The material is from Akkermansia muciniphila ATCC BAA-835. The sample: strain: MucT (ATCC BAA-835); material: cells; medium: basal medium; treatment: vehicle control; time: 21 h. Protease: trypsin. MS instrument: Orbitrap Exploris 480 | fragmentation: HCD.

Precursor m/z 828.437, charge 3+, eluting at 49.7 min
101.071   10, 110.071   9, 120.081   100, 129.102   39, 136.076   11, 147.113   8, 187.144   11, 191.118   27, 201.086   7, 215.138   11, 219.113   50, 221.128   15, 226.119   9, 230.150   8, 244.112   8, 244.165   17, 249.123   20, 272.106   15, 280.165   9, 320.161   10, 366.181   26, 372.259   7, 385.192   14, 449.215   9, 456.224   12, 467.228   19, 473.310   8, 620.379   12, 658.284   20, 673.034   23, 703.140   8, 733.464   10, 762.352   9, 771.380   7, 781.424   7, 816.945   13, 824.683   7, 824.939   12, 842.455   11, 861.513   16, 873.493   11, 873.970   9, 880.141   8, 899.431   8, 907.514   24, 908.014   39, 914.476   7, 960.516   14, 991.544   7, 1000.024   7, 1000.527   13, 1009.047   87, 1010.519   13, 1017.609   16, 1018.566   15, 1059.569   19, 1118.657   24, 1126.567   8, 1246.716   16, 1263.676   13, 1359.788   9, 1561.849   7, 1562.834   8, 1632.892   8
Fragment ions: 147.113: y1 +K | 244.165: y2 +P | 372.259: y3 +K | 473.310: y4 +T | 620.379: y5 +F | 733.464: y6 +L | 861.513: y7 +Q | 1017.609: y9 +GV | 1118.657: y10 +T | 1246.716: y11 +Q | 1359.788: y12 +I | 1561.849: y14 +SD | 781.424: y14^2 | 1632.892: y15 +A | 816.945: y15^2 | 873.493: y16^2 +L | 960.516: y17^2 +C(pam) | 1009.047: y18^2 +P | 1059.569: y19^2 +T | 219.113: b2 +FA | 366.181: b3 +F | 467.228: b4 +T | 129.102: y1-H2O | 1000.024: y18-H2O^2 | 1000.527: y18-NH3^2 | 449.215: b4-H2O | 191.118: a2 | 221.128: internal FT-CO | 230.150: internal TK | 244.112: internal PC(pam)-CO | 249.123: internal FT | 272.106: internal PC(pam) | 320.161: internal AFT | 385.192: internal PC(pam)L | 456.224: internal PC(pam)LA | 658.284: internal PC(pam)LASD | 101.071: Imm-Q | 120.081: Imm-F
Peptide: FAFTPC(pam)LASDIQTGVQLFTKPK (prob. 90%)
PTMs: propionamide on C6
Formula: C115H179N27O32S
Monoisotopic mass: 2482.2930 Da
Explained intensity: 71%
Backbone bonds with an ion: 18 of 21
Protein match: 3-dehydroquinate dehydratase (Amuc_1495, B2UL44)
Position in protein: 156-177
Protein's organism: Akkermansia muciniphila
Observed mass: 2482.289 Da
Stretches of unproven order: F1-A2, S9-D10, G14-V15